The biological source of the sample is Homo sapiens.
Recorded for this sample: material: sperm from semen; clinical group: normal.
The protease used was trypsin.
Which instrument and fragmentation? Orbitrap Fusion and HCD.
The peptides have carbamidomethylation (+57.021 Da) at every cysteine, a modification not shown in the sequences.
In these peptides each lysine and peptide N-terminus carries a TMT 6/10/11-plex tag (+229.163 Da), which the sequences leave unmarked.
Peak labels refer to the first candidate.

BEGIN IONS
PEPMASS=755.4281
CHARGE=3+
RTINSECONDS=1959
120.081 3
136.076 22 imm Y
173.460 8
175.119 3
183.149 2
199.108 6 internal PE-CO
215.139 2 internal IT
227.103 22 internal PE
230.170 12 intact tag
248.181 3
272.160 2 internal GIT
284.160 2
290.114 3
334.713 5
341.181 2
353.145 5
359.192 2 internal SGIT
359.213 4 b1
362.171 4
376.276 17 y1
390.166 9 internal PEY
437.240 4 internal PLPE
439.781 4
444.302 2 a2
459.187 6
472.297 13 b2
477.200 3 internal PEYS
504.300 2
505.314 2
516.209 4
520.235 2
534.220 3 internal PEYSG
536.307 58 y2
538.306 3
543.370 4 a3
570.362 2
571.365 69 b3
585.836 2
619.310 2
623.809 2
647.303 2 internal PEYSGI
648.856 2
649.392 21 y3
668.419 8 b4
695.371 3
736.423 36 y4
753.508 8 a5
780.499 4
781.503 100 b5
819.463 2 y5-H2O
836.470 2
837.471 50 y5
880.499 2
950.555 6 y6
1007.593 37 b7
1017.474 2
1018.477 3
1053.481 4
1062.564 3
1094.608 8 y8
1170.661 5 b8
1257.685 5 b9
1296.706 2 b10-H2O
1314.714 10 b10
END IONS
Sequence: ELVPLPEYSGITSLCK (0.99)
PTMs: only the fixed ones
Calculated mass: 2263.2540 Da
Error: +3.8 ppm
Bond coverage: 14 of 15
Taxon: Homo sapiens
Measured neutral mass: 2263.262 Da